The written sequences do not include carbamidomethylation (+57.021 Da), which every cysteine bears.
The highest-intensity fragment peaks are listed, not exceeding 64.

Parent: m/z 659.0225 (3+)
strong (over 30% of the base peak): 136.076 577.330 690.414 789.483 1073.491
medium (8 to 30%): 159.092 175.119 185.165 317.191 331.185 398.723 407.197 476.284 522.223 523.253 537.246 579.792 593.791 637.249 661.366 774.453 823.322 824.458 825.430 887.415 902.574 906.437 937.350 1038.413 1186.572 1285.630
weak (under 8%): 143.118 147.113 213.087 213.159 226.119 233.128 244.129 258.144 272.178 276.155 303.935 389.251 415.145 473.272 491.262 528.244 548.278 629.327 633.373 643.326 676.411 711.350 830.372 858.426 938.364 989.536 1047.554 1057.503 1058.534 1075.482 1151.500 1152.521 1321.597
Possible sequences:
  DKTKPDSDWIVITSTLR	firm, 99%
Monoisotopic mass: 1974.0422 Da
Backbone bonds with an ion: 10 of 16
Observed mass: 1974.046 Da
Order not fixed by the main ion series: D1-K2, T3-K4, P5-D8, T15-L16
Peak identities: 789.483 [y7], 690.414 [y6], 577.330 [y5], 1073.491 [b9], 159.092 [immonium W], 476.284 [y4], 1186.572 [b10], 185.165 [int IV-CO], 902.574 [y8], 887.415 [b8], 537.246 [b9^2+], 593.791 [b10^2+], 175.119 [y1], 213.159 [int IV], 473.272 [b4], 226.119 [b2-H2O], 244.129 [b2], 389.251 [y3], 415.145 [int PDSD], 528.244 [b9-H2O^2+], 643.326 [b11^2+], 213.087 [int PD]

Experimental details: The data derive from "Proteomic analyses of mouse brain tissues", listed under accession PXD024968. This sample is of Mus musculus origin. Proteins were proteolysed with trypsin. Spectra from Q Exactive HF, fragmentation method HCD.